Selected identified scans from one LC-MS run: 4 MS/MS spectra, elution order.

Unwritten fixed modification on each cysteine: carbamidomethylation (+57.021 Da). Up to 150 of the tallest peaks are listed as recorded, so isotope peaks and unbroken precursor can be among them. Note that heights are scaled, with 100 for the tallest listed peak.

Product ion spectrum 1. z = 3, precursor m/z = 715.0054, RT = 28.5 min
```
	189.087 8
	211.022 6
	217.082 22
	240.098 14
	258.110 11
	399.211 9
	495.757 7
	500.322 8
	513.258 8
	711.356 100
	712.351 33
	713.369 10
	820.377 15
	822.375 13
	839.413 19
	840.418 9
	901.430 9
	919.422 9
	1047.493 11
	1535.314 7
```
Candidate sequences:
#1 TDTSKTADVQEQQPTNHSR, probability 0.90
Fragment matches:
ion	m/z
y6	711.36
b2	217.08
y7	839.41
b8	820.38
internal-QE-H2O	240.10
y7-NH3	822.38
b10	1047.49
internal-QE	258.11
b9-H2O	901.43
y3	399.21
b9	919.42
y7 13C	840.42
a2	189.09
y4	513.26

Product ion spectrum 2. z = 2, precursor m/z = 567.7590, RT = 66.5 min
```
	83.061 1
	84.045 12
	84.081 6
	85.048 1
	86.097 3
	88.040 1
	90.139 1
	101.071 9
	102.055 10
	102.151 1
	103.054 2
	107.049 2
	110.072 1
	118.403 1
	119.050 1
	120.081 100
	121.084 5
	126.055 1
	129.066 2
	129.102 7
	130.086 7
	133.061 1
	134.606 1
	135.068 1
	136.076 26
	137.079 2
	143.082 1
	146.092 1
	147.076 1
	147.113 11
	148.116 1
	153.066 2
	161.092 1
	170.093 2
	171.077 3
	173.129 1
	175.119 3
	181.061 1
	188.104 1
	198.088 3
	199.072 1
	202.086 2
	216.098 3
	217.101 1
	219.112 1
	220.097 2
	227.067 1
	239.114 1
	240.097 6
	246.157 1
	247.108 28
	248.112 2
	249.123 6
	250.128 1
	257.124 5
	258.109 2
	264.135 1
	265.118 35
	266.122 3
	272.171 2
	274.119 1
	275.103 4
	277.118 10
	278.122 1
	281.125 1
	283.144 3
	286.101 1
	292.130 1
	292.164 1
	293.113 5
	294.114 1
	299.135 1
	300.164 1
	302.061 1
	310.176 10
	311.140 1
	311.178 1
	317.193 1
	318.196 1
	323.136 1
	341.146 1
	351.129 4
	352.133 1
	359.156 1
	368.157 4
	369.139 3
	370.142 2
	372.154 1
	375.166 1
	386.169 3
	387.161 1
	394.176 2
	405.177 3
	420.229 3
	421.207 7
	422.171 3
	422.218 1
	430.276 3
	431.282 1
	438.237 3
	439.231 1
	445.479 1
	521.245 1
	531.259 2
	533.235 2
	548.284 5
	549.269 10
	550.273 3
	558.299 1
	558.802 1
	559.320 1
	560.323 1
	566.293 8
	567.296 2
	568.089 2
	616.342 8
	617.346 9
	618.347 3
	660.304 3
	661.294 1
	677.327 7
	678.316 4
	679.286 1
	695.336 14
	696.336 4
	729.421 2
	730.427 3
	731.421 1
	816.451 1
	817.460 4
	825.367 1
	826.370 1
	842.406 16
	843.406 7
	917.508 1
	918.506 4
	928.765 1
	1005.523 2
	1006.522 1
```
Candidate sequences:
#1 EYFEQQYK, probability 0.99
Fragment matches:
ion	m/z
immonium F	120.08
a2	265.12
immonium Y	136.08
y6	842.41
y5	695.34
immonium E-H2O	84.05
y1	147.11
y2	310.18
y4-NH3	549.27
a1	102.06
internal-FE	277.12
immonium Q	101.07
y3-NH3	421.21
y1-H2O	129.10
y5-H2O	677.33
y1-NH3	130.09
y6 13C	843.41
internal-EQ-H2O	240.10
immonium K-NH3	84.08
internal-FE-CO	249.12
b2	293.11
immonium F 13C	121.08
internal-QQ	257.12
y4-H2O	548.28
b2-H2O	275.10
y5 13C	696.34
internal-EQQ-H2O	368.16
y5-NH3	678.32
internal-FEQ	405.18
a2 13C	266.12
y3	438.24
b3-H2O	422.17
y4-NH3 13C	550.27
internal-YF-CO	283.14
internal-EQQ	386.17
internal-EQ	258.11
immonium Y 13C	137.08
internal-FEQQ	533.24
y2-H2O	292.16
internal-QY-CO	264.14
internal-YF	311.14
internal-QY	292.13
internal-FE 13C	278.12
y2 13C	311.18
internal-FE-CO 13C	250.13
b2 13C	294.11
y1 13C	148.12
immonium E-H2O 13C	85.05
Another precursor seems to contribute: QSTSLGELAAR, 2+, precursor 566.80. Ions: y1 175.12, b2 216.10, y2 246.16, y3 317.19, y4 430.28, y5 559.32, y6 616.34, y7 729.42, y9 917.51

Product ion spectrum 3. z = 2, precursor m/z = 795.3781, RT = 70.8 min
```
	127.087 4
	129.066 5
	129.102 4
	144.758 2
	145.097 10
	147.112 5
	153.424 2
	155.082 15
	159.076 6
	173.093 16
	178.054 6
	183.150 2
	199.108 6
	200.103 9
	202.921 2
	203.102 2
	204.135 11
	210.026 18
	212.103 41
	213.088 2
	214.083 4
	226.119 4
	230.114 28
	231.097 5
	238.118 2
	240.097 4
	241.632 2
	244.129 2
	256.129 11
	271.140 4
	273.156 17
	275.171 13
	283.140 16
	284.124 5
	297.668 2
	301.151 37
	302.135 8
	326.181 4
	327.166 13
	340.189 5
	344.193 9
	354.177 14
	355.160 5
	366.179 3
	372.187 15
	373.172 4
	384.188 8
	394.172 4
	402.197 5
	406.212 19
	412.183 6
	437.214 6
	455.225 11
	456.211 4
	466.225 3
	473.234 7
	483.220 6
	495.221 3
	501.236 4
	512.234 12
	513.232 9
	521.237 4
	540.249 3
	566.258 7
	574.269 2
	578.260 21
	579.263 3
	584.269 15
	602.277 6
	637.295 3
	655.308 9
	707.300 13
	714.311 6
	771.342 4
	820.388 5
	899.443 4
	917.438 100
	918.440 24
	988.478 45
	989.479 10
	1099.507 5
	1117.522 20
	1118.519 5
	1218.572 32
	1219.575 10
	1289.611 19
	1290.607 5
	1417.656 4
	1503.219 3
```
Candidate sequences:
#1 ATGAATEAPLEGDMAGK, probability 0.99
Fragment matches:
ion	m/z
y9	917.44
y10	988.48
b3-H2O	212.10
b4	301.15
y12	1218.57
b3	230.11
y9 13C	918.44
y6	578.26
y11	1117.52
y13	1289.61
y4	406.21
a4	273.16
b2	173.09
b4-H2O	283.14
b7-H2O	584.27
b2-H2O	155.08
b5	372.19
b5-H2O	354.18
y3	275.17
y7	707.30
internal-PLEGD	512.23
b6-H2O	455.23
y2	204.14
y12 13C	1219.58
y10 13C	989.48
a2	145.10
internal-GAA	200.10
a5	344.19
b8-H2O	655.31
internal-ATE	302.14
b6	473.23
b7	602.28
internal-TG	159.08
y8	820.39
internal-PLE	340.19
internal-GA	129.07
y11-H2O	1099.51
y13 13C	1290.61
internal-ATE-H2O	284.12
y11 13C	1118.52
y1	147.11
internal-TE	231.10
internal-AATE	373.17
y5	521.24
y1-H2O	129.10
y15	1417.66
internal-AAT-H2O	226.12
y6 13C	579.26
internal-TE-H2O	213.09
internal-TE-CO	203.10
internal-AAT	244.13

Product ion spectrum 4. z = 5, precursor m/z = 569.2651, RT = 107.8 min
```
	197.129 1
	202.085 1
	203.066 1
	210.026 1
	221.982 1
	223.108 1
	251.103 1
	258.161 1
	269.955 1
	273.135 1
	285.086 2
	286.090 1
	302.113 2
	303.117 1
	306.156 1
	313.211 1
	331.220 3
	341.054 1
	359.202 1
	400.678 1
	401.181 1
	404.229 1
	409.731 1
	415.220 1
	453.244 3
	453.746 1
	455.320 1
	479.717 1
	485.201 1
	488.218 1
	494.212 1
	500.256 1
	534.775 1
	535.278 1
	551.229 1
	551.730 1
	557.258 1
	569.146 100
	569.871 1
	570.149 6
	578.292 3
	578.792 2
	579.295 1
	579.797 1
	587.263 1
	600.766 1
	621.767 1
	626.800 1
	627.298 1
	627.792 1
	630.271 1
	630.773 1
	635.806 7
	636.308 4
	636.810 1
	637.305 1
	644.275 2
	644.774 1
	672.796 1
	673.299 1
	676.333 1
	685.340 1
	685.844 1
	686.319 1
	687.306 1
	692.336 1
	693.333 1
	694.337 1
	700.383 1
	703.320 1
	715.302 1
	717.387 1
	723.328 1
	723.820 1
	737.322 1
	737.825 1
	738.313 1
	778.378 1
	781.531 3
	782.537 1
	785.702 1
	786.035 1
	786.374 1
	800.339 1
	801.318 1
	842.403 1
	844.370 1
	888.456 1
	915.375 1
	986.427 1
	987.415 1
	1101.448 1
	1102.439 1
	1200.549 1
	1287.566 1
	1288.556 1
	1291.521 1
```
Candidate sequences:
#1 SVWDPAHHNENWVDSYSTSIADRR, probability 0.99
Fragment matches:
ion	m/z
y11^2	635.81
y11^2 13C	636.31
y2	331.22
y8^2	453.24
y10^2	578.29
b11^2	644.28
internal-WD	302.11
y10^2 13C	578.79
b11^2 13C	644.77
y11^2 13C2	636.81
internal-SY-CO	223.11
b12^2	737.32
y12^2	685.34
y11-H2O^2	626.80
y9^2	534.78
y8^2 13C	453.75
y12^2 13C	685.84
y20^3	785.70
y11-H2O^2 13C	627.30
b4	488.22
b12^2 13C	737.83
y6-NH3	700.38
y8-NH3	888.46
y2-H2O	313.21
y4-NH3	500.26
b11	1287.57
y20^3 13C	786.04
y6	717.39
y7^2	409.73
b14^2	844.37
y6^2	359.20
internal-PAH	306.16
y12-H2O^2	676.33
y20^3 13C2	786.37
y13^2	778.38
internal-PAHHN	557.26
y9^2 13C	535.28
internal-VWD	401.18
b19^3	738.31
y10^2 13C3	579.80
y10^2 13C2	579.30
internal-WD 13C	303.12
internal-SY	251.10
internal-DS	203.07
b10^2	587.26

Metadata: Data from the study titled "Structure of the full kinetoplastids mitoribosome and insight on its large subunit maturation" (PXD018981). Species listed for the study: Leishmania tarentolae and Trypanosoma cruzi cruzi. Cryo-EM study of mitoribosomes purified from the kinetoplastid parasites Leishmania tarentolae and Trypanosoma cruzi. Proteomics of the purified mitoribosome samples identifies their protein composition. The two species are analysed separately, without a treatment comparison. Digestion protease: trypsin. The data come from Q Exactive.